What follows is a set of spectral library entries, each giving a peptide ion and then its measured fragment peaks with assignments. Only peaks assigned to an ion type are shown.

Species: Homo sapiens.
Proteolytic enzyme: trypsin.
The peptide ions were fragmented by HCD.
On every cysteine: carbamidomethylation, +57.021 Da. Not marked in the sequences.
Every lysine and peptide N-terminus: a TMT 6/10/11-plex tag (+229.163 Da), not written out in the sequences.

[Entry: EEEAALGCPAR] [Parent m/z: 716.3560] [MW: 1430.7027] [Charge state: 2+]
mz	I	annotation
230.1702	100	intact tag
359.2130	83	b1
759.3721	64	b5
175.1190	62	y1
326.1826	43	y3-NH3
331.2180	35	a1
1073.5038	33	y10
929.4775	31	b7
815.4218	28	y8
688.3336	28	b4
617.2980	21	b3
1061.5140	20	a8
944.4603	19	y9
872.4544	19	b6
1089.5123	19	b8
133.0431	18	immonium C(cam)
488.2540	16	b2
169.0971	16	PA internal
343.2093	14	y3
744.3843	13	y7
158.0922	11	y1-NH3
229.1296	9	y2-NH3
560.2612	9	y5
707.3551	9	precursor-H2O^2
460.2600	8	a2
660.3398	8	a4
112.0868	8	immonium R-NH3
141.1022	7	PA-CO internal
589.3014	6	a3
731.3764	6	a5
Match probability: 99%

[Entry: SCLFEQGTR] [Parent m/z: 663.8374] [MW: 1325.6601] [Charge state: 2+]
mz	I	annotation
230.1703	100	intact tag
175.1190	53	y1
866.4278	32	b5
737.3864	31	b4
590.3196	28	b3
158.0924	24	y1-NH3
477.2330	23	b2
461.2465	19	y4
120.0809	19	immonium F
562.3218	13	a3
112.0869	11	immonium R-NH3
317.2022	11	b1
1010.4720	10	y8
709.3925	10	a4
838.4343	9	a5
850.4431	8	y7
994.4868	7	b6
316.1609	6	y3-NH3
289.2076	6	a1
449.2384	6	a2
Match probability: 99%